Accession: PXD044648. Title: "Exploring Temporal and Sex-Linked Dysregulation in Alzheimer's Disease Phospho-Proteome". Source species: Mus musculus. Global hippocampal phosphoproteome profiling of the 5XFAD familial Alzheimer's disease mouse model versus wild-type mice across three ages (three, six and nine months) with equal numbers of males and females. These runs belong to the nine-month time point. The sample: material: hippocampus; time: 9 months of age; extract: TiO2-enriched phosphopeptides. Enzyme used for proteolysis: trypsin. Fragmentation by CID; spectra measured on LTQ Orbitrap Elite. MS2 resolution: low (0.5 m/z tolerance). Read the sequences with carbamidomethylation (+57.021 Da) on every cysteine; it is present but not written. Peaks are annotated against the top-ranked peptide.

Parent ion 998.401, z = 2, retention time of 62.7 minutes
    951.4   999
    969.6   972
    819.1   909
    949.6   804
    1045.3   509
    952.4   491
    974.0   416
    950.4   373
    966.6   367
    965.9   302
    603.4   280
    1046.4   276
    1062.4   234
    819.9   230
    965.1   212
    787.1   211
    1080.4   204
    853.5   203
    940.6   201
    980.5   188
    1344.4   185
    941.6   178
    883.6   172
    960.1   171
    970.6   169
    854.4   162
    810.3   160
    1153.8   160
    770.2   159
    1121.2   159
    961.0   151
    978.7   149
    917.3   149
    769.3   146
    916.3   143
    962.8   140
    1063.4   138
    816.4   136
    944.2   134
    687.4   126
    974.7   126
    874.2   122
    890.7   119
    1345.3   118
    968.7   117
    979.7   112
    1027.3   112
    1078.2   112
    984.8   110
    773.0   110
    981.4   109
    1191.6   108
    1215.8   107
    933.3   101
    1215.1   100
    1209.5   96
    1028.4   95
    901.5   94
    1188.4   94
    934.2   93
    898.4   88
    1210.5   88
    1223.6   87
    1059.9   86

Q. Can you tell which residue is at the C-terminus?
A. It is arginine (R).

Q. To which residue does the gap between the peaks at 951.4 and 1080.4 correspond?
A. Here the gap is 129.0, a match for glutamate (E) with its residue mass of 129.0.

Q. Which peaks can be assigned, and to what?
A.
951.4 y8
819.1 y14^2
949.6 precursor-98^2
1045.3 b9
952.4 y8 isotope
1046.4 b9 isotope
787.1 b7
1080.4 y9
853.5 y8-98
769.3 b7-18
916.3 b8
687.4 y6
1027.3 b9-18
1209.5 y10
898.4 b8-18
1210.5 y10 isotope

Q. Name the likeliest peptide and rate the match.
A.
- DDEPSGWEEPS(+79.97)PQSISR: very likely